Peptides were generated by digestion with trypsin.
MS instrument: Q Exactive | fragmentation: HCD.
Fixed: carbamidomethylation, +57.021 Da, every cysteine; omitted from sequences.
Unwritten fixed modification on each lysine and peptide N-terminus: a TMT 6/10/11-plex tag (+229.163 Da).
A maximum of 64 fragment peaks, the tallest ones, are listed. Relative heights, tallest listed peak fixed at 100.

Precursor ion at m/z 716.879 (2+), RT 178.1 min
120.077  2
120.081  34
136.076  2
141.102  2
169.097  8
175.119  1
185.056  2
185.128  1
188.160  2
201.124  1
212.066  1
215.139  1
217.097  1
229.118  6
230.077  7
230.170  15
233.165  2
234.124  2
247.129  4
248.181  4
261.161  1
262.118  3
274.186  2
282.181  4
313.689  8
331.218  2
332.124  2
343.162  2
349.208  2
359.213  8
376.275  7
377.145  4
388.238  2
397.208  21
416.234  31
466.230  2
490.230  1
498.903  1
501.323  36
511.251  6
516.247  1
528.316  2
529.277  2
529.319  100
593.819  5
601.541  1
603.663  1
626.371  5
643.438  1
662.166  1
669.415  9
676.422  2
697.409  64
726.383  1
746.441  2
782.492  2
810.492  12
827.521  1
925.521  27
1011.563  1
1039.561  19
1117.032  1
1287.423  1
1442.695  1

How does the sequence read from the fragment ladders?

From precursor m/z 716.879 and charge 2+, the neutral mass comes to 1431.743 Da.

Series: b; read from: N-terminus; start: a proton (1.007):
b1 359.213: +358.206 = E with the terminal +229.16
b2 416.234: +57.021 = G
b3 529.319: +113.085 = L/I
b4 626.371: +97.052 = P
b5 697.409: +71.038 = A
b6 810.492: +113.083 = L/I
b7 925.521: +115.029 = D
b8 1039.561: +114.040 = N
Gap from the last b ion to MH+ - H2O: 375.18 = an open gap

These steps get as far as EGLPALDN<375.18>, leaving the gaps open. Mass does not tell L from I, so L stands for either.

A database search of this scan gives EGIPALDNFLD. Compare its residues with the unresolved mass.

- FLD: calculated 375.179, observed 375.18
Peptide mass: 1431.745 Da (calculated).

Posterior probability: 99%
Fragment ions:
- 120.08: imm. F
- 141.10: int. PA-CO
- 169.10: int. PA
- 185.13: int. AL
- 229.12: y2-H2O
- 230.08: int. DN
- 230.17: cleaved tag
- 233.17: int. FL-CO
- 234.12: int. NF-CO
- 247.13: y2
- 261.16: int. FL
- 262.12: int. NF
- 282.18: int. IPA
- 331.22: a1
- 343.16: int. LDN
- 359.21: b1
- 377.15: int. DNF
- 388.24: a2
- 397.21: int. PALD
- 416.23: b2
- 490.23: y4-H2O
- 501.32: a3
- 511.25: int. PALDN
- 529.32: b3
- 626.37: b4
- 669.42: a5
- 697.41: b5
- 782.49: a6
- 810.49: b6
- 925.52: b7
- 1011.56: a8
- 1039.56: b8